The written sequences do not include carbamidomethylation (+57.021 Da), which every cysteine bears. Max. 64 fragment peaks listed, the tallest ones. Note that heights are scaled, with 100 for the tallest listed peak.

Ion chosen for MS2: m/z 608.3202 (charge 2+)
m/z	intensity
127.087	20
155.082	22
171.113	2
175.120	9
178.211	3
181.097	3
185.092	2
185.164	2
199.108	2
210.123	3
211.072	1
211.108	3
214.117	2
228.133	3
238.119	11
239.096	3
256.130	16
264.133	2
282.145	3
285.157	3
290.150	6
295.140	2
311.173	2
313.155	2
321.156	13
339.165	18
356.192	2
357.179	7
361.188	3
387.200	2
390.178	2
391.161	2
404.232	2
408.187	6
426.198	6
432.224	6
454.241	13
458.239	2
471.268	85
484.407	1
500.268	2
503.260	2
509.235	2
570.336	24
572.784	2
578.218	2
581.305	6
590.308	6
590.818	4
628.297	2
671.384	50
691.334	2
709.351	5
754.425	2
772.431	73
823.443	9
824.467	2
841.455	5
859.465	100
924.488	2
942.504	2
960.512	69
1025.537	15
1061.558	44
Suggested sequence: GPTTSTTVPAQR
ID confidence: near certain
Theoretical neutral mass: 1214.6255 Da | Error: +0.3 ppm | Share of listed intensity explained: 81% | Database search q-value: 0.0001 | Protein's organism: Trichoplusia ni
What each peak is:
mz,ion
175.120,y1
471.268,y4
570.336,y5
671.384,y6
772.431,y7
859.465,y8
960.512,y9
1061.558,y10
155.082,b2
256.130,b3
357.179,b4
454.241,y4-NH3
754.425,y7-H2O
841.455,y8-H2O
942.504,y9-H2O
238.119,b3-H2O
339.165,b4-H2O
426.198,b5-H2O
628.297,b7-H2O
127.087,a2
228.133,a3
171.113,internal PT-CO
181.097,internal PT-H2O
199.108,internal PT

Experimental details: Organisms in this study: Spodoptera frugiperda and Trichoplusia ni. Sample details: strain: High Five; material: cells; extract: tryptic peptides, high pH reversed-phase prefractionated; method: MaxQuant Andromeda peak list, HCD FTMS. Digestion was done with trypsin. Processing: isotope clusters collapsed and converted to charge 1; other peaks left as measured.